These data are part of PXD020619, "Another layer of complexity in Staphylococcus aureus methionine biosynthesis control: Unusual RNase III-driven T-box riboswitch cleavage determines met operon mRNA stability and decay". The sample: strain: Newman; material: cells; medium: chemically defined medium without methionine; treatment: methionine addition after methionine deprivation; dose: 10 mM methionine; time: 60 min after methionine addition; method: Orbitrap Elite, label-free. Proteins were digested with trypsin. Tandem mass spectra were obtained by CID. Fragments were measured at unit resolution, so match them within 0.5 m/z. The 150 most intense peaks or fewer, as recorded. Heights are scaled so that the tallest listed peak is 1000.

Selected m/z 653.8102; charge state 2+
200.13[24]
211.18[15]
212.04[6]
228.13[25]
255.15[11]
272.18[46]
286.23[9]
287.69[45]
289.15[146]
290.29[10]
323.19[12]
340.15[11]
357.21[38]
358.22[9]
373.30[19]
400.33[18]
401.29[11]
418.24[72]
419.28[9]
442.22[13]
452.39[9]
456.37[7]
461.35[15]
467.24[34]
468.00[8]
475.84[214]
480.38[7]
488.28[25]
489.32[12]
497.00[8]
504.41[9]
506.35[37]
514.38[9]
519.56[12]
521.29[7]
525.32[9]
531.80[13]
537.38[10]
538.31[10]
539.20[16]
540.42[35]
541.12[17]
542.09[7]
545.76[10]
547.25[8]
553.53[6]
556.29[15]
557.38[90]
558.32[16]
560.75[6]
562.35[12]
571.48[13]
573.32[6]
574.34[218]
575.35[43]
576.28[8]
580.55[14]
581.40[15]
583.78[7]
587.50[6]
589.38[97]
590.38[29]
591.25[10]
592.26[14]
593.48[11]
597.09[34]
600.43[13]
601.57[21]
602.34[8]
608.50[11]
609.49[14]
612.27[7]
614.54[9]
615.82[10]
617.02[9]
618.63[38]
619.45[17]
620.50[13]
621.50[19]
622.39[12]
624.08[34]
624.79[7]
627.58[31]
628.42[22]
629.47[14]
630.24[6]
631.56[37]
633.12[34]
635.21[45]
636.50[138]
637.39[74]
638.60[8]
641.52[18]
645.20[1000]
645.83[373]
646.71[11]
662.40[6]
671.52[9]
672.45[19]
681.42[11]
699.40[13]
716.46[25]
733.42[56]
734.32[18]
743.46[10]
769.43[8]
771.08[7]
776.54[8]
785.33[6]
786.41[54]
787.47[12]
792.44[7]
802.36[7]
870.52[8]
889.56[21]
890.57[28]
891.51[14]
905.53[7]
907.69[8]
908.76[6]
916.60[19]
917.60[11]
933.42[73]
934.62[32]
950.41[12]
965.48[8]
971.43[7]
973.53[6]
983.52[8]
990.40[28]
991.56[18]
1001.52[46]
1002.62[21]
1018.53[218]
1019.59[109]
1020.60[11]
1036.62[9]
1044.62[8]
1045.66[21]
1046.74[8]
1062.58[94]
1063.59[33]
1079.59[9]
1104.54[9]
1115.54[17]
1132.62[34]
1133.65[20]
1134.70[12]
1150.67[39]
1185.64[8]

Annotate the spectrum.
y2 +NR 289.15 | y3 +E 418.24 | y4 +R 574.34 | y7^2 +FND 475.84 | y8^2 +E 540.42 | b2 +NI 228.13 | b3 +E 357.21 | b6 +FND 733.42 | b7 +R 889.56 | b8 +E 1018.53 | b9 +N 1132.62 | y2-NH3 272.18 | y4-NH3 557.38 | y6-NH3 786.41 | y7-NH3 933.42 | y8-NH3 1062.58 | b6-NH3 716.46 | b8-NH3 1001.52 | a2 200.13 | precursor-H2O^2 645.20 | b3 M+1 358.22 | y3 M+1 419.28 | y4-NH3 M+1 558.32 | y4 M+1 575.35 | b6 M+1 734.32 | y6-NH3 M+1 787.47 | y7-NH3 M+1 934.62 | b8-NH3 M+1 1002.62 | b8 M+1 1019.59 | y8-NH3 M+1 1063.59 | b9 M+1 1133.65

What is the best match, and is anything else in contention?
NIEFNDRENR
Conf.: secure